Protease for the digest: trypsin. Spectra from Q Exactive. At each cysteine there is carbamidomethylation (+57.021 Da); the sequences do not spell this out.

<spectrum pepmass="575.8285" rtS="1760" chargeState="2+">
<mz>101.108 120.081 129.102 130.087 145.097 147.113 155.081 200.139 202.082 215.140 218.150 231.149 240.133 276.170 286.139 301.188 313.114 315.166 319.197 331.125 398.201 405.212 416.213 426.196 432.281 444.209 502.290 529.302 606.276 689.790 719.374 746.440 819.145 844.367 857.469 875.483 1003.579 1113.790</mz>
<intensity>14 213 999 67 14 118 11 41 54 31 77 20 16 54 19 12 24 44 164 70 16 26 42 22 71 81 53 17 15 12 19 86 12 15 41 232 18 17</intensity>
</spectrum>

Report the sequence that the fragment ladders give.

The 2+ precursor ion, m/z 575.8285, has neutral mass 1149.642 Da.

y ladder (C-terminus first), start = water + proton (19.018):
y1 147.113: +128.095 = K
y2 218.150: +71.037 = A
y3 319.197: +101.047 = T
y4 432.281: +113.084 = L/I
y? 746.440: +314.159 = possibly K + W (order not shown)
y? 875.483: +129.043 = E
y? 1003.579: +128.096 = K
Final y -> MH+: 147.07 = F

The b ions, taken from the N-terminus, build up from a proton (1.007):
b2 276.170: +275.163 = possibly F + K (order not shown)
b3 405.212: +129.042 = E
b? 719.374: +314.162 = possibly K + W (order not shown)

The steps fix FKE{314.162}LTAK, where a mass stands for residues that they leave open. L stands for leucine or isoleucine, which have the same mass.

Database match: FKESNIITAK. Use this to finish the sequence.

SNI accounts for the 314.162 gap (calc. 314.159).
Whole peptide: calculated 1149.639 Da, measured 1149.642.

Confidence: 0.99
Identified fragments: 101.108 = immonium K, 120.081 = immonium F, 129.102 = y(1)-18, 130.087 = y(1)-17, 147.113 = y(1), 200.139 = y(2)-18, 202.082 = int SN, 215.140 = int IT, 218.150 = y(2), 276.170 = b(2), 301.188 = y(3)-18, 313.114 = int ESN-18, 315.166 = int SNI, 319.197 = y(3), 331.125 = int ESN, 405.212 = b(3), 432.281 = y(4), 444.209 = int ESNI, 502.290 = y(9)^2, 719.374 = b(6), 746.440 = y(7), 857.469 = y(8)-18, 875.483 = y(8), 1003.579 = y(9)